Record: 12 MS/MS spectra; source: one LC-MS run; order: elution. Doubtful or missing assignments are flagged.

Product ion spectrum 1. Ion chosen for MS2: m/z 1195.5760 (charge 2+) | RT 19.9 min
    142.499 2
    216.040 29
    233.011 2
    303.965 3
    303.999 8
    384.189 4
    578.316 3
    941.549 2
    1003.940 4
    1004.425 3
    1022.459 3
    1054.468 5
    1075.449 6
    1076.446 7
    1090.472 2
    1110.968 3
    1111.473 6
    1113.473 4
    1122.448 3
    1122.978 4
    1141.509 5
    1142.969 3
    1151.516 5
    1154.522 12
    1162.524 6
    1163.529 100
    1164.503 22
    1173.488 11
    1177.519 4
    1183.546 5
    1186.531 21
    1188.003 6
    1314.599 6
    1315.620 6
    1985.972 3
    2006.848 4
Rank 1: unassigned

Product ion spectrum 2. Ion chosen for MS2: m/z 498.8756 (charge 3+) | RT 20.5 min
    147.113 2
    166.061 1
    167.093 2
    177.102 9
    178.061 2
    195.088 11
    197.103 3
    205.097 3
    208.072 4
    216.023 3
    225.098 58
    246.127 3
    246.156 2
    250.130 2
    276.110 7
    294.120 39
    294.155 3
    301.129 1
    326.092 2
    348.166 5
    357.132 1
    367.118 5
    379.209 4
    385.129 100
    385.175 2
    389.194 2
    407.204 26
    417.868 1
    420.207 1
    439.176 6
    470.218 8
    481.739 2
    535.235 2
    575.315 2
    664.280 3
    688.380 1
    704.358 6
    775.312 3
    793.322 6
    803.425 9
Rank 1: unknown

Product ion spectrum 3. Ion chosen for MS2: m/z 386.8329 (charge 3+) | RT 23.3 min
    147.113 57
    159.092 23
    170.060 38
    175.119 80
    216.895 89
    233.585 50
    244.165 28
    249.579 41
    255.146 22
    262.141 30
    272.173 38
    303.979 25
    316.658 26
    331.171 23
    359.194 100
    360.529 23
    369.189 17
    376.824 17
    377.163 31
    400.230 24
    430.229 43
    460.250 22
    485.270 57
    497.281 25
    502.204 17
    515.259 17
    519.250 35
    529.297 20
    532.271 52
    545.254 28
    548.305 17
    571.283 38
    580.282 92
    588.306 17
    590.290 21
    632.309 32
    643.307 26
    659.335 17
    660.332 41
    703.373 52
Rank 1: unassigned

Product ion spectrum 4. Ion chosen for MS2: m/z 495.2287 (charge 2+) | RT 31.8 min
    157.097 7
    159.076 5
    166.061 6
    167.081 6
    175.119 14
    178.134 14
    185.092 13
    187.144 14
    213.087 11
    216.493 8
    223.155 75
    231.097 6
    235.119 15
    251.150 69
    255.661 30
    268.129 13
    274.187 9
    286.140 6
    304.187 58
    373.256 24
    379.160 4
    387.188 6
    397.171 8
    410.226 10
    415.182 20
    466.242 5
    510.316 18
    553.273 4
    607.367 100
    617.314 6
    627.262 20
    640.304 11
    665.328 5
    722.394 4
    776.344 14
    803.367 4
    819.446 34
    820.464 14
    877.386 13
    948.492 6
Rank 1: none found
Seems to contain ions of: HLPSTEPDPHVVR, charge 3, m/z 495.26; its peaks: y1 at 175.119, b2 at 251.150, y2 at 274.187, y3 at 373.256, y4 at 510.316, y5 at 607.367, b6 at 665.328, y6 at 722.394, y7 at 819.446, y8 at 948.492

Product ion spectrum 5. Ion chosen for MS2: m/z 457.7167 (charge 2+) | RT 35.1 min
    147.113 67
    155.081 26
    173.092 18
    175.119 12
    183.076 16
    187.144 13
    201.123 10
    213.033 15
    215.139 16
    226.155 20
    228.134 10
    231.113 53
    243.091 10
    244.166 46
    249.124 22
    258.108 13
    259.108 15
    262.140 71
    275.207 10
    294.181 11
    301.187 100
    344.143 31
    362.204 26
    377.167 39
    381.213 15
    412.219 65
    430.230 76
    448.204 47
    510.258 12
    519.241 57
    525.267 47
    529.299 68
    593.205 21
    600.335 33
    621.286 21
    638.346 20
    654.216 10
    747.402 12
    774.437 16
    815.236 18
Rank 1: EFQESFK (confidence 70%); else anything else (confidence 30%)
Peak assignments: y1 at 147.113, a2 at 249.124, b2-H2O at 259.108, y2 at 294.181, y3 at 381.213, y4 at 510.258, y5-NH3 at 621.286

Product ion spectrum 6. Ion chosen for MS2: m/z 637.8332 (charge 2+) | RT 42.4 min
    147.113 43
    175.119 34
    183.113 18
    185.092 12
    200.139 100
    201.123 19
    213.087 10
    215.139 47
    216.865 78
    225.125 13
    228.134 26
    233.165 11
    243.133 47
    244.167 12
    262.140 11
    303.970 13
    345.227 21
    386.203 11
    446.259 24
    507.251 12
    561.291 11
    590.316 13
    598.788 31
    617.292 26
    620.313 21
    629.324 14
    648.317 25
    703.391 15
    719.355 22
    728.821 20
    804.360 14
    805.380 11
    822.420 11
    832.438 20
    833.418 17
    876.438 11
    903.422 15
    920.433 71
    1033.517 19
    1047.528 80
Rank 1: NISQELSVEQK (confidence 85%); else anything else (confidence 15%)
Mods: none | Chemical formula: C53H91N15O21 | Theoretical neutral mass: 1273.6514 Da | Organism: Bos taurus
Peak assignments: y1 at 147.113, a2 at 200.139, b2 at 228.134, y3-H2O at 386.203, y5 at 590.316, parent-NH3^2 at 629.324, y6 at 703.391, y7 at 832.438, y9 at 1047.528

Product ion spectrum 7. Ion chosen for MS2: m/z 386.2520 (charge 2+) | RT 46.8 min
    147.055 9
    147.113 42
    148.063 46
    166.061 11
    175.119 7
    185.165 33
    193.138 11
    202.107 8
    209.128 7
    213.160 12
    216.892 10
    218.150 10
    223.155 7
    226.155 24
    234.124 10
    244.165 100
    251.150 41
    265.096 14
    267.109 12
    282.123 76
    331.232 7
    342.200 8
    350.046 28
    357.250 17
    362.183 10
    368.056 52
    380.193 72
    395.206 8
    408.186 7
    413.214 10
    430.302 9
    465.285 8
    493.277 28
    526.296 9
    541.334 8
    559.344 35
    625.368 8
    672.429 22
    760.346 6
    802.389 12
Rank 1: VLEVLAK (confidence 95%)
Mods: none | Chemical formula: C36H66N8O10 | Theoretical neutral mass: 770.4902 Da
Peak assignments: y1 at 147.113, a2 at 185.165, b2 at 213.160, y2 at 218.150, y3 at 331.232, b3 at 342.200, y4 at 430.302, y5-H2O at 541.334, y5 at 559.344, y6 at 672.429

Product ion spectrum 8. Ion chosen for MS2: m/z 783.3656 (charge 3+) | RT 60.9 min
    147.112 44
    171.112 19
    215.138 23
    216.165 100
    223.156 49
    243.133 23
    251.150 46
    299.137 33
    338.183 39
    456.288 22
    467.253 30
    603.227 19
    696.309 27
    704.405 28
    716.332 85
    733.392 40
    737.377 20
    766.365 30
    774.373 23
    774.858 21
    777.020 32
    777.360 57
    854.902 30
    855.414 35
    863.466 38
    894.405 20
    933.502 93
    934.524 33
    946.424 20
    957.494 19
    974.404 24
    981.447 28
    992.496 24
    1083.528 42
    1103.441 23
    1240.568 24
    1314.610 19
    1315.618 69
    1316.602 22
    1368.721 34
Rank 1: no peptide assigned

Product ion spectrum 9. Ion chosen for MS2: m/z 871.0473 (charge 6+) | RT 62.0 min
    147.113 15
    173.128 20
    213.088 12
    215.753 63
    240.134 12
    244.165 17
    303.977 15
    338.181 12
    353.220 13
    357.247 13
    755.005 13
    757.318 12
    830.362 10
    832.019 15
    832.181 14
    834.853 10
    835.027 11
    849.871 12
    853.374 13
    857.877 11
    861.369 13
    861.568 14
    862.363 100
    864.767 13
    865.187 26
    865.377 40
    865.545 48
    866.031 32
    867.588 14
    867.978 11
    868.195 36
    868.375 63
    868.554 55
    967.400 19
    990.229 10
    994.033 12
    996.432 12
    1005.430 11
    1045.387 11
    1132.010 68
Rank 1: no peptide assigned

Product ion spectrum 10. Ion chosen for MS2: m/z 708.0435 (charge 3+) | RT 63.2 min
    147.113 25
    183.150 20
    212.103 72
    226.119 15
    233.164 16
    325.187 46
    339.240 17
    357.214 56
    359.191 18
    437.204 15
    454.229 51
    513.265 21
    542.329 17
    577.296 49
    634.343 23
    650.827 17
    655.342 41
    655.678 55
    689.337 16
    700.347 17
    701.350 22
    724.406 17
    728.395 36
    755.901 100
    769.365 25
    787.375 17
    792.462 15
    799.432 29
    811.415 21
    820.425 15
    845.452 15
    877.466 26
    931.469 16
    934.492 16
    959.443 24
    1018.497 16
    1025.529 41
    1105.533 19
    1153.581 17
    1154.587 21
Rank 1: SRGETGIEEPILEGHLGVTK (confidence 50%); else anything else (confidence 50%)
Peak assignments: y1 at 147.113, b7 at 701.350, y18-NH3^2 at 931.469, b9 at 959.443

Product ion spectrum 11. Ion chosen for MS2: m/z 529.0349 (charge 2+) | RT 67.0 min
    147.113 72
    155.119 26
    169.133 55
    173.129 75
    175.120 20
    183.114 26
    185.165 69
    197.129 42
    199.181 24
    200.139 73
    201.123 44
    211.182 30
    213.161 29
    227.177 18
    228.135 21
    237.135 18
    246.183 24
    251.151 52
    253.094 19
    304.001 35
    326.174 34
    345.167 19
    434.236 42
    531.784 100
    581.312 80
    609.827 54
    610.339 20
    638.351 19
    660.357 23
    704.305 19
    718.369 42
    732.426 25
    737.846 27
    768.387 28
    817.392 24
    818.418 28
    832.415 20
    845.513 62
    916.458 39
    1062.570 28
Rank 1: unidentified

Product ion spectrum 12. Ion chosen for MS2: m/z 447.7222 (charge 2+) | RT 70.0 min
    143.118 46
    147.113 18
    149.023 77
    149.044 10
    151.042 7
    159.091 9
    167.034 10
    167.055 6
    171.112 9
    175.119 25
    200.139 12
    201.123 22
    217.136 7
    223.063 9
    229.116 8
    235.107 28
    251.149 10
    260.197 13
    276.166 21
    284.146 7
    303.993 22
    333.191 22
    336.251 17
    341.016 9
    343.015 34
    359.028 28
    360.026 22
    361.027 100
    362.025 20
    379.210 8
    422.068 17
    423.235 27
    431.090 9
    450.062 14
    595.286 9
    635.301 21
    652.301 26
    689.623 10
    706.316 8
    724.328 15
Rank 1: GIEFDWK (confidence 70%); else anything else (confidence 30%)
Peak assignments: a2 at 143.118, y1 at 147.113, Imm-W at 159.091, b2 at 171.112, y2 at 333.191, y4 at 595.286, y5-H2O at 706.316, y5 at 724.328

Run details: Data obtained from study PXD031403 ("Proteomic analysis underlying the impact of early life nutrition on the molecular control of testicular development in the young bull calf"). Sample organism: Bos taurus. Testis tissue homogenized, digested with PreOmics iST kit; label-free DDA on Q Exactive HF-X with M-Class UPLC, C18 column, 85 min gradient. Recorded for this sample: material: testes parenchyma. Digestion enzyme: trypsin. Ion dissociation was performed by HCD.